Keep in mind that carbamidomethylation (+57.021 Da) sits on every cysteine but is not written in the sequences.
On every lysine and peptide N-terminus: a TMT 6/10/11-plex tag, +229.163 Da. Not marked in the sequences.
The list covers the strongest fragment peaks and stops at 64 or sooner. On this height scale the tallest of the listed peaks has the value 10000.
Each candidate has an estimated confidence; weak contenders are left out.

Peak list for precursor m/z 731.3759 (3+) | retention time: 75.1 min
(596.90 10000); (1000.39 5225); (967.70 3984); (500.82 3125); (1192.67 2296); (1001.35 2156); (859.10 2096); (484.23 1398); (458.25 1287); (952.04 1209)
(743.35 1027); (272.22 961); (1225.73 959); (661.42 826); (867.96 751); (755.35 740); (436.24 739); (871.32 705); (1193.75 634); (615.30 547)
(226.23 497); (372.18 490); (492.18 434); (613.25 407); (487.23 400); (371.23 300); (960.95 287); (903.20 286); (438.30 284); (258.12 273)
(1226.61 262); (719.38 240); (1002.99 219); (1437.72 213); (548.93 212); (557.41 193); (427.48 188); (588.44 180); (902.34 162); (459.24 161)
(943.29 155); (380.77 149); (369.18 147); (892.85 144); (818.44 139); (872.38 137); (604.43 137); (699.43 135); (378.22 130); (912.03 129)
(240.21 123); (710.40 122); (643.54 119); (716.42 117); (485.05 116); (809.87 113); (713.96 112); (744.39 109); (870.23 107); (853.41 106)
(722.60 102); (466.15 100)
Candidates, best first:
1) AADQQQEPQPDPTVSVPR (almost certain)
Precursor mass error: -0.6 ppm
Intensity explained: 87%
Order taken from the database: A1-A2, P8-Q9, P10-D11, P12-V14, P17-R18
Annotated peaks: y11^2 = 596.90, b7 = 1000.39, y9 = 967.70, b7^2 = 500.82, y11 = 1192.67, b7 13C = 1001.35, b14-H2O^2 = 859.10, y9^2 = 484.23, y4 = 458.25, b16-H2O^2 = 952.04, b5 = 743.35, y2 = 272.22, b9 = 1225.73, y12^2 = 661.42, b14^2 = 867.96, y7 = 755.35, b6 = 871.32, y11 13C = 1193.75, b4 = 615.30, b2 = 372.18, b9^2 = 613.25, b3 = 487.23, y3 = 371.23, b16^2 = 960.95, b9 13C = 1226.61, b11^2 = 719.38, b11 = 1437.72, b6 13C = 872.38, b5 13C = 744.39

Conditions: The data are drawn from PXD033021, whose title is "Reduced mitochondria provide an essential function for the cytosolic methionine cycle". Organism: Paratrimastix pyriformis. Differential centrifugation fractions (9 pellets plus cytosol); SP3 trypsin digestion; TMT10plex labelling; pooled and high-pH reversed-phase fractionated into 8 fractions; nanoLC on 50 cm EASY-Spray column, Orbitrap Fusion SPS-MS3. Recorded for this sample: material: cells; tmt channels: differential centrifugation subcellular fractions (LOPIT). Digested with trypsin. The spectra come from Orbitrap Fusion, and fragmentation was by CID. MS2 resolution: low (0.5 m/z tolerance).